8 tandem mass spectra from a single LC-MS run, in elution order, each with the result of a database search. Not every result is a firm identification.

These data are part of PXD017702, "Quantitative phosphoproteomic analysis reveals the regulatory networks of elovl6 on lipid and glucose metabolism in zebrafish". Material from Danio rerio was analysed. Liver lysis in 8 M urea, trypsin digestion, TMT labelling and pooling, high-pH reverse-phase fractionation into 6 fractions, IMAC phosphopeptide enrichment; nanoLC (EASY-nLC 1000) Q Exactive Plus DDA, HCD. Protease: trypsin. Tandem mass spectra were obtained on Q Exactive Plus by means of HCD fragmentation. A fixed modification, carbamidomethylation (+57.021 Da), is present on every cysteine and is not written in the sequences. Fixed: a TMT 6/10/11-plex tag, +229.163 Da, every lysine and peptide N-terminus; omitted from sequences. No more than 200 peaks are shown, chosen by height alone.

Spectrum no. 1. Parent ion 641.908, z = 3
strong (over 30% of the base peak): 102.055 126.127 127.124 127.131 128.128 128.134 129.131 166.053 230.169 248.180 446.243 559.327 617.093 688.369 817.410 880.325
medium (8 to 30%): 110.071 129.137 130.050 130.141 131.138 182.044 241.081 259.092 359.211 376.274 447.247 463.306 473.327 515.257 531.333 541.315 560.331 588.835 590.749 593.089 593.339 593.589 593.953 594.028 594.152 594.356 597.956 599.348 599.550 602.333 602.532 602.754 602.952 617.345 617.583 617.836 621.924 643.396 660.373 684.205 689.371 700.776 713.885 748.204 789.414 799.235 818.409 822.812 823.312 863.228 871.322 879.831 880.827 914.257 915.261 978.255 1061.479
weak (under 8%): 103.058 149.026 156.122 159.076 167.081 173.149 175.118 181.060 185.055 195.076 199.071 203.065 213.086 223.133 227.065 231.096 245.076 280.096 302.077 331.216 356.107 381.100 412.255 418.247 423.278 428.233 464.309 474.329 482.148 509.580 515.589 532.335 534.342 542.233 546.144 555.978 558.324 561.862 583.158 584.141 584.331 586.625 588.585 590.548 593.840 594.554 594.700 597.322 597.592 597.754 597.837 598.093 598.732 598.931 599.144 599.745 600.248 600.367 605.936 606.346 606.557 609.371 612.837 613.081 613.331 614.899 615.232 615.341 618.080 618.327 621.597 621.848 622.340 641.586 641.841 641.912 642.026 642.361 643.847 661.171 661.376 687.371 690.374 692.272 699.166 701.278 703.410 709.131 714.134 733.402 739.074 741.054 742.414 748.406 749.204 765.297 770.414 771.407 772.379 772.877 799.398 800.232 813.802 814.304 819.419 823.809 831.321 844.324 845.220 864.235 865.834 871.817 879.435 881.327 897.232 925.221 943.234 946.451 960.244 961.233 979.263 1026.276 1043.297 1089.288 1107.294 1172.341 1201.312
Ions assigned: 166.053 y1 +M[+15.9949], 280.096 y2 +N, 661.171 y5 +D[+21.9819]ED, 748.204 y6 +S, 863.228 y7 +D, 978.255 y8 +D, 1107.294 y9 +E, 359.211 b1 +E, 446.243 b2 +S, 559.327 b3 +L, 688.369 b4 +E, 817.410 b5 +E, 946.451 b6 +E, 1061.479 b7 +D, 684.205 y6-CH4SO, 799.235 y7-CH4SO, 845.220 y7-H2O, 914.257 y8-CH4SO, 960.244 y8-H2O, 961.233 y8-NH3, 1043.297 y9-CH4SO, 1089.288 y9-H2O, 1172.341 y10-CH4SO, 428.233 b2-H2O, 541.315 b3-H2O, 799.398 b5-H2O, 331.216 a1, 418.247 a2, 531.333 a3, 660.373 a4, 789.414 a5, 102.055 E immonium, 230.169 intact tag, 126.127 reporter, 127.124 reporter, 127.131 reporter, 128.128 reporter, 128.134 reporter, 129.131 reporter, 129.137 reporter, 130.141 reporter, 131.138 reporter, 103.058 E immonium isotope, 447.247 b2 isotope, 532.335 a3 isotope, 560.331 b3 isotope, 661.376 a4 isotope, 689.371 b4 isotope, 690.374 b4 2nd isotope, 749.204 y6 isotope, 800.232 y7-CH4SO isotope, 818.409 b5 isotope, 819.419 b5 2nd isotope, 864.235 y7 isotope, 915.261 y8-CH4SO isotope, 979.263 y8 isotope
Potential peptides:
1. ESLEEEDDSDEDNM[+15.9949], carrying a sodium ion in place of a proton (+21.982 Da) at an undetermined site [0.90]
Protein: Proteasome subunit alpha type (psma3, Q4V918)

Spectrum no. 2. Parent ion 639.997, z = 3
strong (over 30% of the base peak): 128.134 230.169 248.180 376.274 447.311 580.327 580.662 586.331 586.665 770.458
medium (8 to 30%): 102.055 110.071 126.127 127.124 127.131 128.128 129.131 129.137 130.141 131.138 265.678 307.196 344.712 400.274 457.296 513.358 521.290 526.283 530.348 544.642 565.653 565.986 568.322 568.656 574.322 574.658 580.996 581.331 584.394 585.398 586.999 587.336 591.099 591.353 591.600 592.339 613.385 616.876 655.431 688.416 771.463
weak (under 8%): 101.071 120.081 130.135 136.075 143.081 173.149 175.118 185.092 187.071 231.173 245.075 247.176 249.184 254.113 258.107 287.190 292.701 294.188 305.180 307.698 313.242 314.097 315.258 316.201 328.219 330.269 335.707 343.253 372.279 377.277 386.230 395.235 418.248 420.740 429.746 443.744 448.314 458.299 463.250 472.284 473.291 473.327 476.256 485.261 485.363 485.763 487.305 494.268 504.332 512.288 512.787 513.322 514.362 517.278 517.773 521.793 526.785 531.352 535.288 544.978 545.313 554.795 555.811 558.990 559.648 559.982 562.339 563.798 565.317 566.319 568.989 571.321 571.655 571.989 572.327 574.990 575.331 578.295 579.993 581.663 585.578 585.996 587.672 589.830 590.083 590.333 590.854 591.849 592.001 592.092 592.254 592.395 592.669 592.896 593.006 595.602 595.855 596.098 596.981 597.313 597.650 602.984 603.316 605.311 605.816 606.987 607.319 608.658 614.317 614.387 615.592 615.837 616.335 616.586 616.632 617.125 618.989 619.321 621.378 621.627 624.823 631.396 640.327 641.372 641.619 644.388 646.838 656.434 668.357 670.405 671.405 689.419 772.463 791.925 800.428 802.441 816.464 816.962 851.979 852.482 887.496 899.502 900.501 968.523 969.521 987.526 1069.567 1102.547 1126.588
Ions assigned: 376.274 y1 +K, 400.274 b2 +AV, 513.358 b3 +L, 584.394 b4 +A, 655.431 b5 +A, 372.279 a2, 485.363 a3, 101.071 Q immonium, 110.071 H immonium, 120.081 F immonium, 230.169 intact tag, 126.127 reporter, 127.124 reporter, 127.131 reporter, 128.128 reporter, 128.134 reporter, 129.131 reporter, 129.137 reporter, 130.135 reporter, 130.141 reporter, 131.138 reporter, 231.173 intact tag isotope, 377.277 y1 isotope, 514.362 b3 isotope, 585.398 b4 isotope, 656.434 b5 isotope
Potential peptides:
1. AVLAACS[+79.9663]QFFHK picked at isotope +1 [0.85]
2. AVLAACS[+79.9663]Q[+0.9840]FFHK [0.10]
Deamidation and a 13C precursor both add about 1 Da.
Formula: C79[13C]8H136N19[15N]2O23PS
Protein: Zinc finger protein 131 isoform X1 (znf131, A0ACD6B7Y0)

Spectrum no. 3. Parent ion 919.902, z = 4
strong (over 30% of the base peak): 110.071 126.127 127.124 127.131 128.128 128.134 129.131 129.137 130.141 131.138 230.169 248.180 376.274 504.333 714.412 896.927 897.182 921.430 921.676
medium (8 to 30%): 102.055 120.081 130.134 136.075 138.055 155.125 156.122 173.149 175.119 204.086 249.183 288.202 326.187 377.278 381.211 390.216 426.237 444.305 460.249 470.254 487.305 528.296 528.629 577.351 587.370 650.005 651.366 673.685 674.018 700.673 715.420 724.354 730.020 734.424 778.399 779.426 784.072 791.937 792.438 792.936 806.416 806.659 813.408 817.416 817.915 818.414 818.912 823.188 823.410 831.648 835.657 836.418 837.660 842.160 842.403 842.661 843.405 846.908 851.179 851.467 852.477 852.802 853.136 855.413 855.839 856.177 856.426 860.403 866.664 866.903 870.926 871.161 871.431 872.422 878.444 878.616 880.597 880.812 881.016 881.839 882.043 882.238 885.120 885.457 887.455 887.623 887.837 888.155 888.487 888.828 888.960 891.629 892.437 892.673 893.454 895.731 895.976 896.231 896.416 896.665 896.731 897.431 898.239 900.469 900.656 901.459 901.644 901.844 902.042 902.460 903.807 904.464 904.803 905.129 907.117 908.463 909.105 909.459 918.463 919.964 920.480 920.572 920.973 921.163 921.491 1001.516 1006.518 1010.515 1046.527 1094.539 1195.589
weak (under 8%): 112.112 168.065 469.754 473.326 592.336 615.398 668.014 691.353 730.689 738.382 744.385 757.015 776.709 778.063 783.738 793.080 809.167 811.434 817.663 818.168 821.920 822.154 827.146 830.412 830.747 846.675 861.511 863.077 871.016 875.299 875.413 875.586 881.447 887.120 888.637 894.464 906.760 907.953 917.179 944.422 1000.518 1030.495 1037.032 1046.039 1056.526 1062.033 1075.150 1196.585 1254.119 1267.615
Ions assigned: 376.274 y1 +K, 504.333 y2 +Q, 651.366 y3 +M[+15.9949], 326.187 y3 2+, 779.426 y4 +Q, 390.216 y4 2+, 908.463 y5 +E, 577.351 b3 +YLA, 714.412 b4 +H, 851.467 b5 +H, 426.237 b5 2+, 469.754 b6 2+ +S, 734.424 b9 2+ +ATK, 791.937 b10 2+ +D, 528.296 b10 3+, 487.305 y2-NH3, 587.370 y3-CH4SO, 1195.589 y8-H3PO4, 102.055 E immonium, 110.071 H immonium, 120.081 F immonium, 136.075 Y immonium, 230.169 intact tag, 126.127 reporter, 127.124 reporter, 127.131 reporter, 128.128 reporter, 128.134 reporter, 129.131 reporter, 129.137 reporter, 130.134 reporter, 130.141 reporter, 131.138 reporter, 377.278 y1 isotope, 470.254 b6 2+ isotope, 528.629 b10 3+ isotope, 715.420 b4 isotope, 792.438 b10 2+ isotope, 792.936 b10 2+ 2nd isotope, 909.459 y5 isotope, 1196.585 y8-H3PO4 isotope
Potential peptides:
1. YLAHHSATKDTS[+79.9663]S[+79.9663]GS[+79.9663]AAAS[+79.9663]FEQM[+15.9949]QK [0.40]
2. YLAHHSATKDT[+79.9663]SS[+79.9663]GS[+79.9663]AAAS[+79.9663]FEQM[+15.9949]QK [0.15]
3. YLAHHSATKDT[+79.9663]S[+79.9663]SGS[+79.9663]AAAS[+79.9663]FEQM[+15.9949]QK [0.15]
4. YLAHHSATKDT[+79.9663]S[+79.9663]S[+79.9663]GSAAAS[+79.9663]FEQM[+15.9949]QK [0.10]
The site of the modification is ambiguous.

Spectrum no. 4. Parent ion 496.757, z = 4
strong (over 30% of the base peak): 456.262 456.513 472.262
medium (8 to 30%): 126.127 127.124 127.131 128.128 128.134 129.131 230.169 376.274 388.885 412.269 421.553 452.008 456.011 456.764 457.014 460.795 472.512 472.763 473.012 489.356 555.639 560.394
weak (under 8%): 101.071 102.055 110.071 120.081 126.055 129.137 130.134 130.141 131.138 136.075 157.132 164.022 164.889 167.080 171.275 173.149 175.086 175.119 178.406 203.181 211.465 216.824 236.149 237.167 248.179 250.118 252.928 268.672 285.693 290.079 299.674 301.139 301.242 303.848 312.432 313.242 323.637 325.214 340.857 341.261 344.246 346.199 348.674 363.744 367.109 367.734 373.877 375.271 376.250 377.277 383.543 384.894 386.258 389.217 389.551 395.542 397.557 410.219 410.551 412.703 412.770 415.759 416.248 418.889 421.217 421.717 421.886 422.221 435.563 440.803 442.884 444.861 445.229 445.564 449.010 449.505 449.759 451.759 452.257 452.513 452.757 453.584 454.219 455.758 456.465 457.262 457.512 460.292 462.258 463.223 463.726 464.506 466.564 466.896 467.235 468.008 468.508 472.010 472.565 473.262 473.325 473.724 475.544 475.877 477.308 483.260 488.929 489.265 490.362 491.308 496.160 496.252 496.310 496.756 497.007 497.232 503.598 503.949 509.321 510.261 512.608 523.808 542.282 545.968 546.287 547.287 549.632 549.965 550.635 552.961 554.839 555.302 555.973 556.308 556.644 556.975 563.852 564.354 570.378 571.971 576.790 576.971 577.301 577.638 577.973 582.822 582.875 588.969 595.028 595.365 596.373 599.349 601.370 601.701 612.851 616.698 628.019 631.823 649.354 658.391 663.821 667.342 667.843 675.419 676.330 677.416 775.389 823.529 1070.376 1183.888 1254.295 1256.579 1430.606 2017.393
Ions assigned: no assignments
Potential peptides: unassigned

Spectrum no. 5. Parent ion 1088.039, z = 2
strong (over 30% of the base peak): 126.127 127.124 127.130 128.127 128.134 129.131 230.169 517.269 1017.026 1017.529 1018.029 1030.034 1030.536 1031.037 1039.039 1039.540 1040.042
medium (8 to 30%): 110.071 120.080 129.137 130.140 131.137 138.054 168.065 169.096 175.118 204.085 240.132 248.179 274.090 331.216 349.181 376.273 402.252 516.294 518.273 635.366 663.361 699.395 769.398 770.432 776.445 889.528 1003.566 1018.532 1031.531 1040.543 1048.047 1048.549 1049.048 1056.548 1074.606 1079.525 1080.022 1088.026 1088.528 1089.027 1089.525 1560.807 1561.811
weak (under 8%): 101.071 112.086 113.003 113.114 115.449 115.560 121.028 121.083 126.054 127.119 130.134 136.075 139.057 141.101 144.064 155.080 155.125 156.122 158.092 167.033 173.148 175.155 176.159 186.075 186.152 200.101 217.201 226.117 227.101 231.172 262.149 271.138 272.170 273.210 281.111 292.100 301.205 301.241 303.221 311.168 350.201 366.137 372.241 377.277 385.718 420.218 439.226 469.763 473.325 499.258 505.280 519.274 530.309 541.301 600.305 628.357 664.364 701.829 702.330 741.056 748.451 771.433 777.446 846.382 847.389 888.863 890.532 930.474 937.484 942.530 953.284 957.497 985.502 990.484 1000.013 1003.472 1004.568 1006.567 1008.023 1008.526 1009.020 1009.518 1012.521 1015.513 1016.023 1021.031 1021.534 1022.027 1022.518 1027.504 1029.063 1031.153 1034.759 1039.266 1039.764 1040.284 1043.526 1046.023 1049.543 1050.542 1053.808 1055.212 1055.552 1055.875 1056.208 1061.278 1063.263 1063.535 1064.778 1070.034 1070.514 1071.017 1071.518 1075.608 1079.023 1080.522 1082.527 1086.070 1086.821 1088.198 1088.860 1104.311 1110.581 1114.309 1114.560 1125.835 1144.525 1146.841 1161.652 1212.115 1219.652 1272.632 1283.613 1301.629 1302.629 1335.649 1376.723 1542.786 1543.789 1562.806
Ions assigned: 175.118 y1 +R, 262.149 y2 +S, 349.181 y3 +S, 420.218 y4 +A, 517.269 y5 +P, 331.216 b1 +T, 402.252 b2 +A, 516.294 b3 +N, 663.361 b4 +F, 776.445 b5 +L, 889.528 b6 +L, 1003.566 b7 +N, 1074.606 b8 +A, 1376.723 b12, 158.092 y1-NH3, 499.258 y5-H2O, 600.305 y6-H3PO4, 1003.472 y11-H3PO4, 1301.629 y14-H3PO4, 1560.807 b14-H3PO4, 303.221 a1, 635.366 a4, 748.451 a5, 1039.039 p-H3PO4 2+, 1079.023 p-H2O 2+, 1088.026 p 2+, 112.086 R-NH3 immonium, 120.080 F immonium, 230.169 intact tag, 126.127 reporter, 127.119 reporter, 127.124 reporter, 127.130 reporter, 128.127 reporter, 128.134 reporter, 129.131 reporter, 129.137 reporter, 130.134 reporter, 130.140 reporter, 131.137 reporter, 121.083 F immonium isotope, 231.172 intact tag isotope, 518.273 y5 isotope, 519.274 y5 2nd isotope, 664.364 b4 isotope, 777.446 b5 isotope, 890.532 b6 isotope, 1004.568 b7 isotope, 1039.540 p-H3PO4 2+ isotope, 1040.042 p-H3PO4 2+ 2nd isotope, 1040.543 p-H3PO4 2+ 3rd isotope, 1075.608 b8 isotope, 1079.525 p-H2O 2+ isotope, 1080.022 p-H2O 2+ 2nd isotope, 1080.522 p-H2O 2+ 3rd isotope, 1088.528 p 2+ isotope, 1089.027 p 2+ 2nd isotope, 1089.525 p 2+ 3rd isotope, 1302.629 y14-H3PO4 isotope, 1561.811 b14-H3PO4 isotope, 1562.806 b14-H3PO4 2nd isotope
Potential peptides:
1. TANFLLNASGGTTT[+79.9663]PASSR [0.98]
Formula: C86[13C]4H149N25[15N]O34P
Protein: ATP-citrate synthase isoform X1 (aclya, A0AC58ILN4)

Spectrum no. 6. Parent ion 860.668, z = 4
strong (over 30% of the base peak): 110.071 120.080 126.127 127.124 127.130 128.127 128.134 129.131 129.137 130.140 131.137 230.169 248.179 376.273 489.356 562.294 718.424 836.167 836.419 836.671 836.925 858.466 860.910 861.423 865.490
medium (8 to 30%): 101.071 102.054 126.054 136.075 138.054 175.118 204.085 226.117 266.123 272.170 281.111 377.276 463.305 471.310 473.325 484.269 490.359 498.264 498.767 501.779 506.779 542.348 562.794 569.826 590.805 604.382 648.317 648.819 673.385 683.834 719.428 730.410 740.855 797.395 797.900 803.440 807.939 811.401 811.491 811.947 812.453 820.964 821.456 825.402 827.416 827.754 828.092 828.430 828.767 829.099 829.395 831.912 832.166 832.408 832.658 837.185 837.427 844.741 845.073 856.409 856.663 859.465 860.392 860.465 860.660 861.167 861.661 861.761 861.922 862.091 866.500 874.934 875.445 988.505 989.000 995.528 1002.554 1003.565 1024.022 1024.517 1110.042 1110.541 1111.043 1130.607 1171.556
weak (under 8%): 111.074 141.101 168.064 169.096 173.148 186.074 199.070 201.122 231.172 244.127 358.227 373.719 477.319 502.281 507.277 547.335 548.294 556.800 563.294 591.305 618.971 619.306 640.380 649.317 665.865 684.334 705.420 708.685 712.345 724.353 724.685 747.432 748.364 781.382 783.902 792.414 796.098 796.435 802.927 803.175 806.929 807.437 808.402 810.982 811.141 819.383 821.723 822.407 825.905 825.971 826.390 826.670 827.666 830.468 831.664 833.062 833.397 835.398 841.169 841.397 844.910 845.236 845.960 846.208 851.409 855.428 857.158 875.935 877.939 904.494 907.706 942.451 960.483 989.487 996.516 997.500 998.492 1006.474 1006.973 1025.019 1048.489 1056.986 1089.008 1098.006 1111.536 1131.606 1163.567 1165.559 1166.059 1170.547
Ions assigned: 376.273 y1 +K, 489.356 y2 +I, 604.382 y3 +D, 718.424 y4 +N, 865.490 y5 +F, 1002.554 y6 +H, 501.779 y6 2+, 1130.607 y7 +Q, 665.865 y9 2+ +TV, 358.227 b1 +Q, 471.310 b2 +L, 542.348 b3 +A, 673.385 b4 +M, 730.410 b5 +G, 858.466 b6 +Q, 995.528 b7 +H, 498.264 b7 2+, 562.294 b8 2+ +Q, 590.805 b9 2+ +G, 648.317 b10 2+ +N[+0.9840], 683.834 b11 2+ +A, 712.345 b12 2+ +G, 740.855 b13 2+ +G, 797.395 b14 2+ +L, 556.800 y7-H2O 2+, 874.934 y13-H3PO4 2+, 988.505 y16-H3PO4 2+, 1024.022 y17-H3PO4 2+, 1110.042 y19-H3PO4 2+, 1163.567 b9-NH3, 1006.474 b18-H3PO4 2+, 1056.986 b19-H3PO4 2+, 1170.547 b21-H3PO4 2+, 830.468 a6, 836.167 p-H3PO4 4+, 856.409 p-NH3 4+, 860.660 p 4+, 201.122 TV internal, 266.123 QH internal, 101.071 Q immonium, 102.054 E immonium, 110.071 H immonium, 120.080 F immonium, 136.075 Y immonium, 230.169 intact tag, 126.127 reporter, 127.124 reporter, 127.130 reporter, 128.127 reporter, 128.134 reporter, 129.131 reporter, 129.137 reporter, 130.140 reporter, 131.137 reporter, 111.074 H immonium isotope, 231.172 intact tag isotope, 377.276 y1 isotope, 490.359 y2 isotope, 498.767 b7 2+ isotope, 502.281 y6 2+ isotope, 562.794 b8 2+ isotope, 563.294 b8 2+ 2nd isotope, 591.305 b9 2+ isotope, 648.819 b10 2+ isotope, 649.317 b10 2+ 2nd isotope, 684.334 b11 2+ isotope, 719.428 y4 isotope, 797.900 b14 2+ isotope, 836.419 p-H3PO4 4+ isotope, 836.671 p-H3PO4 4+ 2nd isotope, 836.925 p-H3PO4 4+ 3rd isotope, 856.663 p-NH3 4+ isotope, 859.465 b6 isotope, 860.910 p 4+ isotope, 861.167 p 4+ 2nd isotope, 861.423 p 4+ 3rd isotope, 866.500 y5 isotope, 989.000 y16-H3PO4 2+ isotope, 1003.565 y6 isotope, 1006.973 b18-H3PO4 2+ isotope, 1024.517 y17-H3PO4 2+ isotope, 1025.019 y17-H3PO4 2+ 2nd isotope, 1110.541 y19-H3PO4 2+ isotope, 1111.043 y19-H3PO4 2+ 2nd isotope, 1111.536 y19-H3PO4 2+ 3rd isotope, 1131.606 y7 isotope
Potential peptides:
1. QLAMGQHQGN[+0.9840]AGGLGS[+79.9663]YETVQHFNDIK [0.90]
Formula: C140[13C]8H230N39[15N]2O49PS
Protein: Protein ERGIC-53 precursor (lman1, A0AB13A3S9)

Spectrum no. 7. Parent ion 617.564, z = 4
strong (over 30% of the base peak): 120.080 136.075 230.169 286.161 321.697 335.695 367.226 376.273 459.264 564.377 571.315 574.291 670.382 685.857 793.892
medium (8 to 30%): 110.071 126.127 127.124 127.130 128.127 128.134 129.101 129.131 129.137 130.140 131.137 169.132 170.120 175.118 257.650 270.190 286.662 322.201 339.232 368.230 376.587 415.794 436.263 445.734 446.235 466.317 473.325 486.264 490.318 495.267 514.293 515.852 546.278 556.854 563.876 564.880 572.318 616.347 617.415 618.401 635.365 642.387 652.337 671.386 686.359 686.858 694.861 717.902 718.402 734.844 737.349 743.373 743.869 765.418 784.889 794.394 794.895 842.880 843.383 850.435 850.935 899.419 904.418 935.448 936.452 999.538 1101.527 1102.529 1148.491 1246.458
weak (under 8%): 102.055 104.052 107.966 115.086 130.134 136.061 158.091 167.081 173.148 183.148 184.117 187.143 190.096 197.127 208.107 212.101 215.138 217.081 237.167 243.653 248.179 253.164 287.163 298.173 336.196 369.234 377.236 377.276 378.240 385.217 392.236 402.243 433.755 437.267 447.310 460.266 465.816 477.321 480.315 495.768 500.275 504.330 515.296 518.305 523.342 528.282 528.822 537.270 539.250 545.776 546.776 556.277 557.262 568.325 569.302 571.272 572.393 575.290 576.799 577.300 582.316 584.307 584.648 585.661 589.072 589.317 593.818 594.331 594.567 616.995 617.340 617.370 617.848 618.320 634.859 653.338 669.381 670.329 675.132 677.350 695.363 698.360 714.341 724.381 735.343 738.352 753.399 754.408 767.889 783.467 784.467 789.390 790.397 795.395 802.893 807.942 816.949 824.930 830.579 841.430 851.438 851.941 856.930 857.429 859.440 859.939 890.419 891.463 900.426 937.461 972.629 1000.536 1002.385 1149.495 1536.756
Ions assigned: 175.118 y1 +R, 402.243 y4 +GGL, 459.264 y5 +G, 574.291 y6 +N[+0.9840], 737.349 y7 +Y, 935.448 y9 +PT, 734.844 y13 2+, 842.880 y15 2+ +TD, 899.419 y16 2+ +L, 367.226 b1 +H, 184.117 b1 2+, 514.293 b2 +F, 257.650 b2 2+, 571.315 b3 +G, 286.161 b3 2+, 670.382 b4 +V, 335.695 b4 2+, 783.467 b5 +L, 392.236 b5 2+, 999.538 b7 +TD, 500.275 b7 2+, 634.859 b9 2+ +LR, 670.329 b15 3+, 158.091 y1-NH3, 270.190 y2-H2O, 385.217 y4-NH3, 557.262 y6-NH3, 1101.527 y11-H3PO4, 685.857 y13-H3PO4 2+, 743.373 y14-H3PO4 2+, 793.892 y15-H3PO4 2+, 850.435 y16-H3PO4 2+, 890.419 y16-H2O 2+, 433.755 b6-H2O 2+, 717.902 b11-H3PO4 2+, 816.949 b13-H3PO4 2+, 856.930 b13-H2O 2+, 339.232 a1, 642.387 a4, 187.143 LT-CO internal, 197.127 LT-H2O internal, 215.138 LT internal, 217.081 TD internal, 486.264 TDLR internal, 110.071 H immonium, 120.080 F immonium, 136.075 Y immonium, 230.169 intact tag, 126.127 reporter, 127.124 reporter, 127.130 reporter, 128.127 reporter, 128.134 reporter, 129.131 reporter, 129.137 reporter, 130.134 reporter, 130.140 reporter, 131.137 reporter, 286.662 b3 2+ isotope, 287.163 b3 2+ 2nd isotope, 336.196 b4 2+ isotope, 368.230 b1 isotope, 369.234 b1 2nd isotope, 460.266 y5 isotope, 515.296 b2 isotope, 572.318 b3 isotope, 575.290 y6 isotope, 671.386 b4 isotope, 686.359 y13-H3PO4 2+ isotope, 686.858 y13-H3PO4 2+ 2nd isotope, 718.402 b11-H3PO4 2+ isotope, 735.343 y13 2+ isotope, 738.352 y7 isotope, 743.869 y14-H3PO4 2+ isotope, 784.467 b5 isotope, 794.394 y15-H3PO4 2+ isotope, 794.895 y15-H3PO4 2+ 2nd isotope, 795.395 y15-H3PO4 2+ 3rd isotope, 843.383 y15 2+ isotope, 850.935 y16-H3PO4 2+ isotope, 851.438 y16-H3PO4 2+ 2nd isotope, 851.941 y16-H3PO4 2+ 3rd isotope, 857.429 b13-H2O 2+ isotope, 936.452 y9 isotope, 937.461 y9 2nd isotope, 1000.536 b7 isotope, 1102.529 y11-H3PO4 isotope
Potential peptides:
1. HFGVLTDLRPS[+79.9663]PTYN[+0.9840]GGGLR [0.90]
Formula: C104[13C]4H169N29[15N]O34P
Protein: Cdc42 effector protein 4a isoform X1 (cdc42ep4a, A0AC58IL30)

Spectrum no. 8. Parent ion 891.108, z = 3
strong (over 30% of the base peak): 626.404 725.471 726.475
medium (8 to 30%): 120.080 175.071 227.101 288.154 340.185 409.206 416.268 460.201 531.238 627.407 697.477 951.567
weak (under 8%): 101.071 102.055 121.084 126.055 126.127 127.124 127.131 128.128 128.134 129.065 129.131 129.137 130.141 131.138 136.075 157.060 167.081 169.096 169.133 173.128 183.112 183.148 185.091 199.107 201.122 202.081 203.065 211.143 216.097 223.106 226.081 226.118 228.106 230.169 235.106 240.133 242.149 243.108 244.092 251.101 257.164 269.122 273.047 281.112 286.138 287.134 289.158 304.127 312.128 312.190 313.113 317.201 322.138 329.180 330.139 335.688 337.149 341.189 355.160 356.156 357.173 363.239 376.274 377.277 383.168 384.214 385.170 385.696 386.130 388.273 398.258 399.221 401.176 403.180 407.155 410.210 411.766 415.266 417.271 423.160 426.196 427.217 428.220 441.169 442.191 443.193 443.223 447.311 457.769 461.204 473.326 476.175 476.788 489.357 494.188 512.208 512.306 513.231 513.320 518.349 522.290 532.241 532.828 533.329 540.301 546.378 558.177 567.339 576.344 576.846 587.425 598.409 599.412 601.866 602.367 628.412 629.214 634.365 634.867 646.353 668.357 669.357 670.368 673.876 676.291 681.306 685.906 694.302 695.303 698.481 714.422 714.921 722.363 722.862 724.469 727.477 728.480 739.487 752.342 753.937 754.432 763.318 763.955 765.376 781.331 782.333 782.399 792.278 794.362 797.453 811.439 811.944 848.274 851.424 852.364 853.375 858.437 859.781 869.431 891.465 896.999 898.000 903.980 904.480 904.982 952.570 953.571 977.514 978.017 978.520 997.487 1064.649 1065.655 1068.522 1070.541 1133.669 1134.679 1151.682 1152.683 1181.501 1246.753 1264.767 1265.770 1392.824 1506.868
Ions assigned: 273.047 y2 +S[+79.9663]S, 386.130 y3 +L, 558.177 y5 +GD, 629.214 y6 +A, 792.278 y7 +Y, 317.201 b1 +S, 416.268 b2 +V, 513.320 b3 +P, 626.404 b4 +L, 725.471 b5 +V, 951.567 b7 +PE, 1064.649 b8 +L, 1151.682 b9 +S, 1264.767 b10 +L, 1392.824 b11 +Q, 1506.868 b12 +N, 175.071 y2-H3PO4, 288.154 y3-H3PO4, 403.180 y4-H3PO4, 460.201 y5-H3PO4, 531.238 y6-H3PO4, 694.302 y7-H3PO4, 781.331 y8-H3PO4, 852.364 y9-H3PO4, 1181.501 y12-H3PO4, 398.258 b2-H2O, 1133.669 b9-H2O, 1246.753 b10-H2O, 388.273 a2, 598.409 a4, 697.477 a5, 858.437 p-H3PO4 3+, 129.065 AG internal, 173.128 LS-CO internal, 183.112 LS-H2O internal, 183.148 PL-CO internal, 199.107 PE-CO internal, 201.122 LS internal, 202.081 NS internal, 211.143 PL internal, 216.097 SQ internal, 223.106 SY-CO internal, 227.101 PE internal, 235.106 YA internal, 242.149 LQ internal, 243.108 QN internal, 244.092 AGD internal, 251.101 SY internal, 269.122 SQA-H2O internal, 286.138 GDL internal, 287.134 SQA internal, 304.127 ASY-H2O internal, 312.128 QNS-H2O internal, 322.138 ASY internal, 329.180 SLQ internal, 330.139 QNS internal, 340.185 PEL internal, 357.173 AGDL internal, 401.176 NSQA internal, 407.155 YAGD internal, 427.217 PELS internal, 443.223 SLQN internal, 540.301 PELSL internal, 668.357 PELSLQ internal, 101.071 Q immonium, 102.055 E immonium, 136.075 Y immonium, 230.169 intact tag, 126.127 reporter, 127.124 reporter, 127.131 reporter, 128.128 reporter, 128.134 reporter, 129.131 reporter, 129.137 reporter, 130.141 reporter, 131.138 reporter, 228.106 PE internal isotope, 289.158 y3-H3PO4 isotope, 341.189 PEL internal isotope, 417.271 b2 isotope, 428.220 PELS internal isotope, 461.204 y5-H3PO4 isotope, 532.241 y6-H3PO4 isotope, 599.412 a4 isotope, 627.407 b4 isotope, 628.412 b4 2nd isotope, 669.357 PELSLQ internal isotope, 695.303 y7-H3PO4 isotope, 698.481 a5 isotope, 726.475 b5 isotope, 727.477 b5 2nd isotope, 728.480 b5 3rd isotope, 782.333 y8-H3PO4 isotope, 853.375 y9-H3PO4 isotope, 952.570 b7 isotope, 953.571 b7 2nd isotope, 1065.655 b8 isotope, 1134.679 b9-H2O isotope, 1152.683 b9 isotope, 1265.770 b10 isotope
Potential peptides:
1. SVPLVPELSLQNSQASYAGDLS[+79.9663]S [0.70]
2. SVPLVPELSLQNSQASYAGDLSS[+79.9663] [0.25]
The site of the modification is ambiguous.